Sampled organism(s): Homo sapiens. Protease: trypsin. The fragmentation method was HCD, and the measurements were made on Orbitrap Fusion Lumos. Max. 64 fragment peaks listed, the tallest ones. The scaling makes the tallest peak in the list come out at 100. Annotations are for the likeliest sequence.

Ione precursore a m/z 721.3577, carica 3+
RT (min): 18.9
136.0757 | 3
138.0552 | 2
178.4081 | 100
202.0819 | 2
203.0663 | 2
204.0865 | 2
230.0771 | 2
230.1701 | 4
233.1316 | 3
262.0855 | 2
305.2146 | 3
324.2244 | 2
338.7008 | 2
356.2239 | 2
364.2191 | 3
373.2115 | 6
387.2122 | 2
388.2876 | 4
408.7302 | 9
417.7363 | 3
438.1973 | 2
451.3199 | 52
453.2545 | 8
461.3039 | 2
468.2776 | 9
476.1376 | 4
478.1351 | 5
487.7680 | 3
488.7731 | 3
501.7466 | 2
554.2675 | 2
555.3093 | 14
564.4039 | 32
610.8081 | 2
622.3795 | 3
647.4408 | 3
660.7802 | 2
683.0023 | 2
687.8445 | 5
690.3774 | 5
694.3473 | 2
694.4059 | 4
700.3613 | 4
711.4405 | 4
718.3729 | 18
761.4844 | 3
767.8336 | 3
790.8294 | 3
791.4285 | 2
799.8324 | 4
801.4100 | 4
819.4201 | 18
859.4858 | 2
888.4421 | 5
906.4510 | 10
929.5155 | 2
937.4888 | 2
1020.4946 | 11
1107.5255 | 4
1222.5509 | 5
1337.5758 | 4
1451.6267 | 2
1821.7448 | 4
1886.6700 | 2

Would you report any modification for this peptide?
Yes, report a TMTpro tag on the N-terminus, oxidation on M11 and a TMTpro tag on K13.

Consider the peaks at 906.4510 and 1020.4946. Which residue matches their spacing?
The spacing of 114.0436 matches asparagine (N), whose residue mass is 114.0429.

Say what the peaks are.
136.0757 Y immonium | 202.0819 SN internal | 203.0663 SD internal | 230.0771 DN internal | 262.0855 NM(+15.99) internal | 305.2146 cleaved tag | 324.2244 y3-CH4SO 2+ | 356.2239 y3 2+ | 451.3199 y1 | 468.2776 b1 | 555.3093 b2 | 564.4039 y2 | 647.4408 y3-CH4SO | 690.3774 a3 | 694.4059 y3-NH3 | 700.3613 b3-H2O | 711.4405 y3 | 718.3729 b3 | 761.4844 y4-CH4SO | 791.4285 a4 | 801.4100 b4-H2O | 819.4201 b4 | 888.4421 b5-H2O | 906.4510 b5 | 1020.4946 b6 | 1107.5255 b7 | 1222.5509 b8 | 1337.5758 b9 | 1451.6267 b10

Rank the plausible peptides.
1) (+304.21)-YSYTSNSDDNM(+15.99)LK(+304.21)	99%

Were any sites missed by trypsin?
Missed sites: 0.